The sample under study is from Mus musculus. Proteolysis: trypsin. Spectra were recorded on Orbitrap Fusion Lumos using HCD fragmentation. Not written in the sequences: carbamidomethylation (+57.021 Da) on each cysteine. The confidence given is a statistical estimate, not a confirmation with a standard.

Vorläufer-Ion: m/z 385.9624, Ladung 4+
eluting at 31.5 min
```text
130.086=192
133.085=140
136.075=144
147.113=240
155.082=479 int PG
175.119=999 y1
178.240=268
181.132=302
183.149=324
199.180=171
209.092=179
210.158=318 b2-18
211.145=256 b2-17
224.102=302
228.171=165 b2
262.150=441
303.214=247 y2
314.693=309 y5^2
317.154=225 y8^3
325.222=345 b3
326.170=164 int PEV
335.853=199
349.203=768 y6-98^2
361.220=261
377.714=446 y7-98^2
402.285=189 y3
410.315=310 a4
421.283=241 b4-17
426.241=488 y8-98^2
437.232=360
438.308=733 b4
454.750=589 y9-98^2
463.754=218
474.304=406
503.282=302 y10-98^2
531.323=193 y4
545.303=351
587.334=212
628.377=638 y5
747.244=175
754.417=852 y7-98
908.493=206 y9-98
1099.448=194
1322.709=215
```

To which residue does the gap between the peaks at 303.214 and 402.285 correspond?
Observed 99.071, residue mass 99.068, matched to valine (V).

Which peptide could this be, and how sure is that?
KVPLPGPGS[Phospho]PEVKR
Confidence in the match: very high, 99%
Other contenders: none close

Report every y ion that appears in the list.
y1, y2, y3, y4, y5 and y8.

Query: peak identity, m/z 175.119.
The ion at m/z 175.119 is y1, corresponding to the last residue (R), charge 1+.

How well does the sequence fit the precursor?
The calculated m/z is 385.9616, so the error is +2.0 ppm.